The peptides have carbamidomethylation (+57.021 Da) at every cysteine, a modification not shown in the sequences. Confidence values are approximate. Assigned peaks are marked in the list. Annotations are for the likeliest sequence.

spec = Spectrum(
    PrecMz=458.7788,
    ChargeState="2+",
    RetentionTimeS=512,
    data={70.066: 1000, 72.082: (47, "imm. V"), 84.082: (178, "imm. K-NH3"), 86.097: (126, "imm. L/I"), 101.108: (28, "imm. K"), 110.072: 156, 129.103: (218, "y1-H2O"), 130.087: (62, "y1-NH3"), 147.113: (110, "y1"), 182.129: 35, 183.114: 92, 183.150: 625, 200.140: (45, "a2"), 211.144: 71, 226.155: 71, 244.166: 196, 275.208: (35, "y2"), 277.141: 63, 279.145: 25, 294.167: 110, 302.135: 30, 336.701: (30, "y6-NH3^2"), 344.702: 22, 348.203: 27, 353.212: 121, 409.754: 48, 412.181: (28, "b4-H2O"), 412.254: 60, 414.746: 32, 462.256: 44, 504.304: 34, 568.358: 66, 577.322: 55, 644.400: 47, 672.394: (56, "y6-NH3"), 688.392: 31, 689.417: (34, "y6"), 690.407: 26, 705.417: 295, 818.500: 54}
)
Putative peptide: QVSDVLKK
Certainty: highly likely, 90%
Calculated mass: 915.5389 Da; Precursor mass error: +4.5 ppm; Explained intensity: 22%; Bond coverage: 3 of 7; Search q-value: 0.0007; Species: Nitrospira moscoviensis; Measured neutral mass: 915.543 Da; Residues the ladder does not order: Q1-V2, S3-L6

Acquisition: Sample origin: Nitrospira moscoviensis. Conditions of this sample: strain: M-1; genome: NZ_CP011801.1; material: cells; medium: NOB mineral salts medium with nitrite; setting: membrane bioreactor, steady state; extract: membrane protein fraction (DDM solubilised). Protein cleavage by trypsin. Which instrument? Q Exactive.